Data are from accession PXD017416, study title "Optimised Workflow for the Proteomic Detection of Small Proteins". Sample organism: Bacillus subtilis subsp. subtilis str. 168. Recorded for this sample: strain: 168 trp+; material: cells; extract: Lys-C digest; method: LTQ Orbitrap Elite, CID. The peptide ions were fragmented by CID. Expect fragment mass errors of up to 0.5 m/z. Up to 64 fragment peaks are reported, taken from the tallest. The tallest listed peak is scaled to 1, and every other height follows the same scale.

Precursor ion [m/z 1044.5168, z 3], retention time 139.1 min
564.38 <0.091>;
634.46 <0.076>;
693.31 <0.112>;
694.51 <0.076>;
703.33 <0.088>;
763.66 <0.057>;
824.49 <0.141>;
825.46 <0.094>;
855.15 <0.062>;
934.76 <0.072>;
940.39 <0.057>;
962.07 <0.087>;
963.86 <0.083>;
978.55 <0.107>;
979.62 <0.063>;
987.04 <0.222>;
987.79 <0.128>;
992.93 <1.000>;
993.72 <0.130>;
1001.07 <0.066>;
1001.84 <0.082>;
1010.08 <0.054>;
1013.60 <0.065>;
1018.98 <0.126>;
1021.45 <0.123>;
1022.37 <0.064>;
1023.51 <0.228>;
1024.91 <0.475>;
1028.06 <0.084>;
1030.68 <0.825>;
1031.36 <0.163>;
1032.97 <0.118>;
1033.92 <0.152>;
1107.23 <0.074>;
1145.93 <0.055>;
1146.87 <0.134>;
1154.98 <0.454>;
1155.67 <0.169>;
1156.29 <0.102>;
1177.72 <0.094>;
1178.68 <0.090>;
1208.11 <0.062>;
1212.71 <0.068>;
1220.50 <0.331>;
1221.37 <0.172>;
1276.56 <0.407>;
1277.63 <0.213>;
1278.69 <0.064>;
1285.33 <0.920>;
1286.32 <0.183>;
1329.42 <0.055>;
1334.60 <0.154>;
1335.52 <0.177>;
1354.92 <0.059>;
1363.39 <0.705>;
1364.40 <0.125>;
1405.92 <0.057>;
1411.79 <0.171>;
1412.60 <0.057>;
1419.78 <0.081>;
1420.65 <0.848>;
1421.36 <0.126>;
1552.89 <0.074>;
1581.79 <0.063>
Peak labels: b5 at 564.38, y6 at 634.46, b6 at 693.31, b7 at 824.49, b7 isotope at 825.46, y27^3 at 992.93, y21^2 at 1154.98, y11 at 1177.72, y22^2 at 1220.50, y12 at 1276.56, y12 isotope at 1277.63, b23^2 at 1285.33, y24^2 at 1334.60, b24^2 at 1335.52, y26^2 at 1419.78
Putative IDs:
1. [Carbamyl]-LHNGVEMPWFGLGVFKVENGNEATESVK (0.85)
2. none of these (0.15)
PTMs: carbamylation on the N-terminus
Chemical formula: C140H211N37O43S
Theoretical neutral mass: 3130.5182 Da
Neutral mass: 3130.529 Da
Order not shown by the fragments: N3-G4, P8-K16, E18-E22, E25-K28